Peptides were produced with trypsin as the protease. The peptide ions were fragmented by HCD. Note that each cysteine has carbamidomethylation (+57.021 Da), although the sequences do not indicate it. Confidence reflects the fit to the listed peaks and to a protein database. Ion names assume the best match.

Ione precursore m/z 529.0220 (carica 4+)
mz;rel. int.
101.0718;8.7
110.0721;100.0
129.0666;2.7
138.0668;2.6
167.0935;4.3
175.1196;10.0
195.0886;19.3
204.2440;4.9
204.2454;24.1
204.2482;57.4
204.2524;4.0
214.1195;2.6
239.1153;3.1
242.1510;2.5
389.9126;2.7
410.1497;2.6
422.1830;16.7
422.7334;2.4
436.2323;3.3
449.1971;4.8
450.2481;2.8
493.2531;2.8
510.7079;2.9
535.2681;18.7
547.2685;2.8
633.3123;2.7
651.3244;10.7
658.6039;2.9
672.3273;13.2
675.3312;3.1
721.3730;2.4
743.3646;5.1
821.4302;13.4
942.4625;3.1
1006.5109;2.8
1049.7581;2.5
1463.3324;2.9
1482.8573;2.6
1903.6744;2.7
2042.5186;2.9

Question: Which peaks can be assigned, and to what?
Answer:
imm Q	101.0718
imm H	110.0721
int GA	129.0666
a2	167.0935
y1	175.1196
b2	195.0886
int AAA	214.1195
int LQ	242.1510
y3	422.1830
b4	436.2323
int QAHL	450.2481
b5	493.2531
y4	535.2681
b6-NH3	547.2685
b7-H2O	633.3123
b7	651.3244
y5	672.3273
y13++	675.3312
b16++	721.3730
y6	743.3646
b9	821.4302
y8	942.4625

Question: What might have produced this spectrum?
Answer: HGLQGASLGHAAAAQAHLSCR
Confidence: 0.99

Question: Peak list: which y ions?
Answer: y1, y3, y4, y5, y6, y8 and y13.

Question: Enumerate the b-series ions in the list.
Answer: b2, b4, b5, b7, b9 and b16.